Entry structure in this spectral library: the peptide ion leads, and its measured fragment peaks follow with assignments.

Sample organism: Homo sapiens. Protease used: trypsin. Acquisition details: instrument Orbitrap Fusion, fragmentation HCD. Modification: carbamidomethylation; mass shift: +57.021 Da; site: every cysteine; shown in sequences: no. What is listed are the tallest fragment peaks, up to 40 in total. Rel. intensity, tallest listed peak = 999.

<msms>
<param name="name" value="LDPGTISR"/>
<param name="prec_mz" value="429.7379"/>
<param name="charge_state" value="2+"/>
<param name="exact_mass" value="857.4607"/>
<mass_to_charge>155.0813 175.1178 183.1118 201.1236 256.1285 306.6761 315.6798 359.0278 375.2363 476.2841 515.2931 516.2878 533.3043 630.3568</mass_to_charge>
<I>57 76 83 144 80 145 273 192 70 240 86 58 999 819</I>
<assignment>"internal PG" "y1" "" "a2" "internal PGT" "y6-H2O^2" "y6^2" "" "y3" "y4" "y5-H2O" "y5-NH3" "y5" "y6"</assignment>
</msms>
Est. probability: 99%